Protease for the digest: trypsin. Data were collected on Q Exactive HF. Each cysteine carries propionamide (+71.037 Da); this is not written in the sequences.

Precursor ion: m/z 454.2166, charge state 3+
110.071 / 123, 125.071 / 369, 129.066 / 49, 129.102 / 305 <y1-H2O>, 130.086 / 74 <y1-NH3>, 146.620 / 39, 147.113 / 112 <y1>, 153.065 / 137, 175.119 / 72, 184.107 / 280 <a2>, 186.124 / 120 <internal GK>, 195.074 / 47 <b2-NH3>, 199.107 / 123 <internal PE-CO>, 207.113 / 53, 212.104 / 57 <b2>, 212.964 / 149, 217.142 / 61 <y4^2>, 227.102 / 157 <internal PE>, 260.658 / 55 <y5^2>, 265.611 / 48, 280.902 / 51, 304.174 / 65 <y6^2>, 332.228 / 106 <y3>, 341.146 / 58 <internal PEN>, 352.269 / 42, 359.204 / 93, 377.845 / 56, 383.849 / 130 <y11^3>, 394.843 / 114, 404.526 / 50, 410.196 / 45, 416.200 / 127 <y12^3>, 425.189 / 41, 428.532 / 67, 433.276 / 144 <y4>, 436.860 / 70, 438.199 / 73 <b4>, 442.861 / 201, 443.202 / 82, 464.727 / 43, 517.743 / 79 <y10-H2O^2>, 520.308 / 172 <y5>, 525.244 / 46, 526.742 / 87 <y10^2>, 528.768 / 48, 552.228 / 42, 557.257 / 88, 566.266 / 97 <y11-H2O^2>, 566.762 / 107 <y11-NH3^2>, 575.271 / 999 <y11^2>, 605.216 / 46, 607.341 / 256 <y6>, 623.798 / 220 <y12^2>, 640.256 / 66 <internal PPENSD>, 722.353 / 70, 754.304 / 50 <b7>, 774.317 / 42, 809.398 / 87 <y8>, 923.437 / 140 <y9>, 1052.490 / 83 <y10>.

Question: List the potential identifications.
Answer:
1. NPPENSDSSTGKK: very high